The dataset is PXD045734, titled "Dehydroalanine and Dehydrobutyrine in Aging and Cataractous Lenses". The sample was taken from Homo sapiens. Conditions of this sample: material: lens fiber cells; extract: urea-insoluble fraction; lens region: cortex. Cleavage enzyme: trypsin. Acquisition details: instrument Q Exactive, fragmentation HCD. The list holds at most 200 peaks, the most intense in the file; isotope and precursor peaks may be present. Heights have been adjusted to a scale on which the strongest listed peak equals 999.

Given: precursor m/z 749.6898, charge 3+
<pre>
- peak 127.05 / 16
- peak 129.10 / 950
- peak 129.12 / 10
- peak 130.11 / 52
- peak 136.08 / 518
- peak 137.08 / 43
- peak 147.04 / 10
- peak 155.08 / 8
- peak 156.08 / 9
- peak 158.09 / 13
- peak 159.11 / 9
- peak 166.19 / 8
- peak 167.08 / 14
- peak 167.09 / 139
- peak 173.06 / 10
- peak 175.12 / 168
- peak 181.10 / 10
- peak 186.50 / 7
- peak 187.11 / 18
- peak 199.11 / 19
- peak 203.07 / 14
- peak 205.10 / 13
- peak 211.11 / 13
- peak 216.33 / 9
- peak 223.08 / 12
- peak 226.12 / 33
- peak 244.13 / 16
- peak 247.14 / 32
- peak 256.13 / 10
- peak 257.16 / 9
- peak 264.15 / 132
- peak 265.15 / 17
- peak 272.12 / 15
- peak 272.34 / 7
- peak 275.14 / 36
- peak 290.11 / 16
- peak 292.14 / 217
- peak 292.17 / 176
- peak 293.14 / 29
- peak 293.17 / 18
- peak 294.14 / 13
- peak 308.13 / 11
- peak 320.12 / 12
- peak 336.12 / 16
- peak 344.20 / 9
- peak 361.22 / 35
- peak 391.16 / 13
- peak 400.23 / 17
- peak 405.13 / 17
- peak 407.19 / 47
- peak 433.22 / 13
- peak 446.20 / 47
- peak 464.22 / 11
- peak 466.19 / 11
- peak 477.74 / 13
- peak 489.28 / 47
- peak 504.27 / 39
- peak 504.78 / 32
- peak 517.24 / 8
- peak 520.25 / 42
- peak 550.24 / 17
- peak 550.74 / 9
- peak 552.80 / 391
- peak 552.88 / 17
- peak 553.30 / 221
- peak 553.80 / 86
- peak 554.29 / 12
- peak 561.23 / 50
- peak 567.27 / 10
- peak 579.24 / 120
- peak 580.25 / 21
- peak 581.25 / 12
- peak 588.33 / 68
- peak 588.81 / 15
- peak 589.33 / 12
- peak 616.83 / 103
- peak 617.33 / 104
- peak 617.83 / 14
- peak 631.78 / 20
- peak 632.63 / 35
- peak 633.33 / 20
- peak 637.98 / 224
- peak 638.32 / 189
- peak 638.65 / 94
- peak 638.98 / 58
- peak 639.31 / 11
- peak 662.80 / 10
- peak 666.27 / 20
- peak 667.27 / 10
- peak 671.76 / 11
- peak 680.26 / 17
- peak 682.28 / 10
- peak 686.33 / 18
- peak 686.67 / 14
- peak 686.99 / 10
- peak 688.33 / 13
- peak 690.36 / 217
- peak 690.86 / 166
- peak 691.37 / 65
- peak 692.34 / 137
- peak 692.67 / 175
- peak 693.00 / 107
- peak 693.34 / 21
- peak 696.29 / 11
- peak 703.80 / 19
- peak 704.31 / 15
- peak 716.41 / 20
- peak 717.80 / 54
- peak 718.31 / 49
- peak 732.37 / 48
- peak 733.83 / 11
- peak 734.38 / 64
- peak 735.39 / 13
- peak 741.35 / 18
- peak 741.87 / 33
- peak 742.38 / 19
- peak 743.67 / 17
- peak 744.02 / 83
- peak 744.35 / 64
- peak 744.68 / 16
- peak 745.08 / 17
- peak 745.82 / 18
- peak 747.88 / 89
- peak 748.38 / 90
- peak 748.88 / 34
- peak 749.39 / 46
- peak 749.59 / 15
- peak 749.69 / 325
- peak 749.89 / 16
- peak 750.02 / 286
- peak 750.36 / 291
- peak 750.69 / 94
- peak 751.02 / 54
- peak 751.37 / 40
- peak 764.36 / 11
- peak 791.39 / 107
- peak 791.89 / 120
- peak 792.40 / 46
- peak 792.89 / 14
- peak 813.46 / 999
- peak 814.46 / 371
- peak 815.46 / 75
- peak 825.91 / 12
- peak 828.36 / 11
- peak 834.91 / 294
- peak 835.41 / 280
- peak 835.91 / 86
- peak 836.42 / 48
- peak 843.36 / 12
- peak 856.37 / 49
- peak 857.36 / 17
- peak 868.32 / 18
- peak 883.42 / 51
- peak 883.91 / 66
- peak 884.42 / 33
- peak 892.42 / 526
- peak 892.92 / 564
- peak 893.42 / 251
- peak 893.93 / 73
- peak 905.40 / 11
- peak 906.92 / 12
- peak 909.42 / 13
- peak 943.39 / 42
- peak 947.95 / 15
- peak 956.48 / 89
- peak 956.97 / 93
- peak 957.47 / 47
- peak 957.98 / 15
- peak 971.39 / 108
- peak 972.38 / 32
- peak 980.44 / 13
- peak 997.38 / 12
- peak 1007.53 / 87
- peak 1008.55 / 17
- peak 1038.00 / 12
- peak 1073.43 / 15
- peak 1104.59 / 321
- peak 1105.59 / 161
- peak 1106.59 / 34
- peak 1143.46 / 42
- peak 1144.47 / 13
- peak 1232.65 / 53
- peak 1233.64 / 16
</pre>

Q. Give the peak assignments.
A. [(175.12, "y1 +R"), (361.22, "y3 +SV"), (489.28, "y4 +Q"), (716.41, "y6 +QV"), (813.46, "y7 +P"), (1007.53, "y8 +H(+57.02)"), (504.27, "y8^2+"), (1104.59, "y9 +P"), (552.80, "y9^2+"), (1232.65, "y11 +GA"), (616.83, "y11^2+"), (690.36, "y12^2+ +F"), (747.88, "y13^2+ +D"), (791.39, "y14^2+ +S"), (834.91, "y15^2+ +S"), (892.42, "y16^2+ +D"), (956.48, "y17^2+ +K"), (637.98, "y17^3+"), (1038.00, "y18^2+ +Y"), (692.34, "y18^3+"), (173.06, "b2 +GD"), (336.12, "b3 +Y"), (464.22, "b4 +K"), (579.24, "b5 +D"), (666.27, "b6 +S"), (868.32, "b8 +SD"), (1143.46, "b11 +FGA"), (717.80, "b13^2+ +PH(+57.02)"), (158.09, "y1-NH3"), (257.16, "y2-NH3"), (344.20, "y3-NH3"), (825.91, "y15-H2O^2+"), (883.42, "y16-H2O^2+"), (883.91, "y16-NH3^2+"), (947.95, "y17-NH3^2+"), (446.20, "b4-H2O"), (561.23, "b5-H2O"), (997.38, "b9-H2O"), (308.13, "a3"), (744.02, "precursor-NH3^3+"), (749.69, "precursor^3+"), (159.11, "int(SV-CO)"), (187.11, "int(SV)"), (203.07, "int(DS)"), (205.10, "int(FG)"), (226.12, "int(PQ)"), (244.13, "int(KD)"), (264.15, "int(PH(+57.02)-CO)"), (292.14, "int(PH(+57.02))"), (292.17, "int(YK)"), (320.12, "int(DFG)"), (391.16, "int(DFGA)"), (405.13, "int(DSSD)"), (407.19, "int(DYK)"), (136.08, "Imm-Y"), (137.08, "Imm-Y iso1"), (265.15, "int(PH(+57.02)-CO) iso1"), (293.14, "int(PH(+57.02)) iso1"), (293.17, "int(YK) iso1"), (294.14, "int(PH(+57.02)) iso2"), (504.78, "y8^2+ iso1"), (553.30, "y9^2+ iso1"), (553.80, "y9^2+ iso2"), (580.25, "b5 iso1"), (581.25, "b5 iso2"), (617.33, "y11^2+ iso1"), (617.83, "y11^2+ iso2"), (638.32, "y17^3+ iso1"), (638.65, "y17^3+ iso2"), (638.98, "y17^3+ iso3"), (667.27, "b6 iso1"), (690.86, "y12^2+ iso1"), (691.37, "y12^2+ iso2"), (692.67, "y18^3+ iso1"), (693.00, "y18^3+ iso2"), (693.34, "y18^3+ iso3"), (718.31, "b13^2+ iso1"), (744.35, "precursor-NH3^3+ iso1"), (744.68, "precursor-NH3^3+ iso2"), (748.38, "y13^2+ iso1"), (750.02, "precursor^3+ iso1"), (791.89, "y14^2+ iso1"), (792.40, "y14^2+ iso2"), (814.46, "y7 iso1"), (815.46, "y7 iso2"), (835.41, "y15^2+ iso1"), (835.91, "y15^2+ iso2"), (884.42, "y16-NH3^2+ iso1"), (892.92, "y16^2+ iso1"), (893.42, "y16^2+ iso2"), (893.93, "y16^2+ iso3"), (956.97, "y17^2+ iso1"), (957.47, "y17^2+ iso2"), (957.98, "y17^2+ iso3"), (1105.59, "y9 iso1"), (1106.59, "y9 iso2"), (1144.47, "b11 iso1")]

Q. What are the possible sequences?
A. GDYKDSSDFGAPH(+57.02)PQVQSVR
Confidence: strong